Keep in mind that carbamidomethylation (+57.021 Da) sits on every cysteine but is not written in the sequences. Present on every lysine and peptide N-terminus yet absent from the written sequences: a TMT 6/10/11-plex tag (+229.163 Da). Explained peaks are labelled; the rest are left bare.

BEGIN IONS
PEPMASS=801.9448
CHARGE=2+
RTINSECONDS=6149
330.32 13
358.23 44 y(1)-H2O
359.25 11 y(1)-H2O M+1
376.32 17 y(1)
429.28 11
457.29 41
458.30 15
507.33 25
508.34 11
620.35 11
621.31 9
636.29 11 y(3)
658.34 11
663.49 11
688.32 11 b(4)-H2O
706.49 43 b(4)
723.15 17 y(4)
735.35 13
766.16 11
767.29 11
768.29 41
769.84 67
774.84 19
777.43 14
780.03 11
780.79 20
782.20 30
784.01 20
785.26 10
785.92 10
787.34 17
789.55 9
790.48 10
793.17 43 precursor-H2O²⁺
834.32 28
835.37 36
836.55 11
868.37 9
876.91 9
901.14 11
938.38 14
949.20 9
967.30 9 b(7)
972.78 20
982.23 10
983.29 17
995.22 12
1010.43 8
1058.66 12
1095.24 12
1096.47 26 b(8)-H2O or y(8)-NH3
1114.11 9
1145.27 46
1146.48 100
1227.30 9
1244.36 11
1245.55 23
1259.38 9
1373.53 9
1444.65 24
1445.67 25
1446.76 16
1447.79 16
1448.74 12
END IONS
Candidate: M(ox)LSESSSFLK
Reliability: 0.90
Modified residues: oxidation on M1 | Elemental formula: C65[13C]8H121N13[15N]2O22S | Theoretical neutral mass: 1601.8740 Da | Error: +0.6 ppm | Matched intensity: 19% | Backbone bonds with an ion: 4 of 9 | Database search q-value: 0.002 | Protein's organism: Homo sapiens | Neutral mass: 1601.875 Da | Order not fixed by the main ion series: M1-E4, F8-L9

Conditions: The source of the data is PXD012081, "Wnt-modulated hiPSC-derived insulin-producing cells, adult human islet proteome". The sample was taken from Homo sapiens. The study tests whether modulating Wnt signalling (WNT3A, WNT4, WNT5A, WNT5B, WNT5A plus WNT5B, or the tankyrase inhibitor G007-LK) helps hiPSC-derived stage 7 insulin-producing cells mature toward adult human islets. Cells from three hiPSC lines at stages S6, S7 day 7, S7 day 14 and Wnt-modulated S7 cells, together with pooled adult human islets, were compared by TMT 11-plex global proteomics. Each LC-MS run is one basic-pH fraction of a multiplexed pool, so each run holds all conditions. Conditions of this sample: run type: fraction series; material: hiPSC-derived pancreatic endocrine cells and adult pancreatic islets (mixed in TMT pool); extract: basic pH reversed-phase peptide fraction. The protein sample was treated with trypsin for digestion. Fragmentation: CID; instrument: Orbitrap Fusion. Fragment tolerance: 0.5 m/z.